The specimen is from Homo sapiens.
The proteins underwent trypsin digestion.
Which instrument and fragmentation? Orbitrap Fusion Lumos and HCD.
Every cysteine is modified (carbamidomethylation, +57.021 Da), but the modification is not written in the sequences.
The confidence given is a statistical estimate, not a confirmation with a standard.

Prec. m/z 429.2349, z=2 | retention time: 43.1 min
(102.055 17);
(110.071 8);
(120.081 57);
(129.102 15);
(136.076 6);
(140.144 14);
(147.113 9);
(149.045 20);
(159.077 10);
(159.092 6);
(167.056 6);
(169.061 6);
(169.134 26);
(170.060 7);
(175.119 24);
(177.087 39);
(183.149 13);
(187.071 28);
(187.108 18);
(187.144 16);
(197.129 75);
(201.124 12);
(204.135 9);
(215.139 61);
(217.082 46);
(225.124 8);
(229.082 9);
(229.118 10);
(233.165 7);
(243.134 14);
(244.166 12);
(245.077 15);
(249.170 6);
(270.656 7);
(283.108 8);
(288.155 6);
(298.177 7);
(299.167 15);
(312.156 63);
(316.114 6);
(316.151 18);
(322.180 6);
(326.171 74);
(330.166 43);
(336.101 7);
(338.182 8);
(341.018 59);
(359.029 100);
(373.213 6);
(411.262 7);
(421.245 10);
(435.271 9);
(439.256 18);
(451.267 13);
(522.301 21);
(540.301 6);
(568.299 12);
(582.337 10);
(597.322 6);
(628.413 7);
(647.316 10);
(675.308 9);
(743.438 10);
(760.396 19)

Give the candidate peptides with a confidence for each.
ELPVELTG
Posterior probability: 95%

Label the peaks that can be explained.
102.055 (a1) | 159.077 (y2-H2O) | 177.087 (y2) | 215.139 (a2) | 225.124 (b2-H2O) | 243.134 (b2) | 322.180 (b3-H2O) | 411.262 (a4) | 421.245 (b4-H2O) | 439.256 (b4) | 540.301 (a5) | 568.299 (b5) | 597.322 (y6-H2O)

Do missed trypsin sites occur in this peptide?
No.

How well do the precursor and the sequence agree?
Calc. m/z 429.2344, error +1.2 ppm.

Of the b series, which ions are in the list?
b2, b4 and b5.